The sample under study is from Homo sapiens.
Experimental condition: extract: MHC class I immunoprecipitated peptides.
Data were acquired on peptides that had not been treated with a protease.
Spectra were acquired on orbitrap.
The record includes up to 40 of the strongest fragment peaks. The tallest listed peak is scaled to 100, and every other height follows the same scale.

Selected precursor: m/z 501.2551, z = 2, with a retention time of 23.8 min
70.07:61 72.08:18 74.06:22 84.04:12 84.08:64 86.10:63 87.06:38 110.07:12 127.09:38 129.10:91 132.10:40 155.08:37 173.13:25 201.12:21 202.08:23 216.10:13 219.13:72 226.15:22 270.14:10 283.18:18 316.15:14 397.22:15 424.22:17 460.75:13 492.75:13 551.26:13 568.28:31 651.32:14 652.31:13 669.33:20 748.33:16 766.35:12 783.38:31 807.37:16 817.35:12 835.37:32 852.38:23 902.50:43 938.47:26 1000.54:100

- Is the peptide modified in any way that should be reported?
  Negative.

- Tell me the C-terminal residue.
  It is leucine or isoleucine (L/I).

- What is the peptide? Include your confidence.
  #1 GPKNGNTNSL | high

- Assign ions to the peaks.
    70.07 imm P
  74.06 imm T
  84.08 imm K-NH3
  86.10 imm L/I
  87.06 imm N
  127.09 a2
  132.10 y1
  155.08 b2
  201.12 y2-H2O
  202.08 internal NS
  216.10 internal NT
  219.13 y2
  226.15 internal PK
  283.18 b3
  316.15 y3-NH3
  397.22 b4
  424.22 y8(2+)
  551.26 b6-NH3
  568.28 b6
  651.32 b7-H2O
  652.31 b7-NH3
  669.33 b7
  766.35 b8-NH3
  783.38 b8

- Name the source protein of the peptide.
  Trinucleotide repeat-containing gene 6B protein (TNRC6B, Q9UPQ9), residues 372 to 381.

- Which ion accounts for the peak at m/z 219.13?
  The annotation at m/z 219.13 is y2, which stands for the last 2 residues (SL), charge 1+.

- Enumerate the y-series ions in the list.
  y1, y2 and y8.